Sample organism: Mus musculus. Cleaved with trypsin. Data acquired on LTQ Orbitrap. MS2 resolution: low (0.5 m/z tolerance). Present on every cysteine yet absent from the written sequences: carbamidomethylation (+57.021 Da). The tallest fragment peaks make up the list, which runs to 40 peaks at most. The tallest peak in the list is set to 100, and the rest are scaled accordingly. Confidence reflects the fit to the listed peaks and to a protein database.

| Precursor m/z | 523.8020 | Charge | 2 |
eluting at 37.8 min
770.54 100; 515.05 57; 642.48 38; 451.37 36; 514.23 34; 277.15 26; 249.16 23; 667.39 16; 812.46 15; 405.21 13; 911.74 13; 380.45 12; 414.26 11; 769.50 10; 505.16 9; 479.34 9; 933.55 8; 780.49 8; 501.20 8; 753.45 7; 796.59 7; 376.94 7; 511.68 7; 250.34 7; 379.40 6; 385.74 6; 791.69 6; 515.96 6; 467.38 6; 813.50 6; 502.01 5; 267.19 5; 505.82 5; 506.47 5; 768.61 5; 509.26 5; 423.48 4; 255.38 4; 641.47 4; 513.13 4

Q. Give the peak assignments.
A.
- 267.19: y2+ +NK[Label:13C(6)]
- 380.45: y3+ +I
- 479.34: y4+ +V
- 642.48: y5+ +Y
- 770.54: y6+ +Q
- 385.74: y6++
- 933.55: y7+ +Y
- 467.38: y7++
- 277.15: b2+ +IY
- 405.21: b3+ +Q
- 667.39: b5+ +YV
- 780.49: b6+ +I
- 753.45: y6-NH3+
- 249.16: a2+ or y2-H2O+
- 515.05: prec-H2O++

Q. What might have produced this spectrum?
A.
- IYQYVINK[Label:13C(6)]	0.99

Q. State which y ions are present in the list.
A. y2, y3, y4, y5, y6 and y7.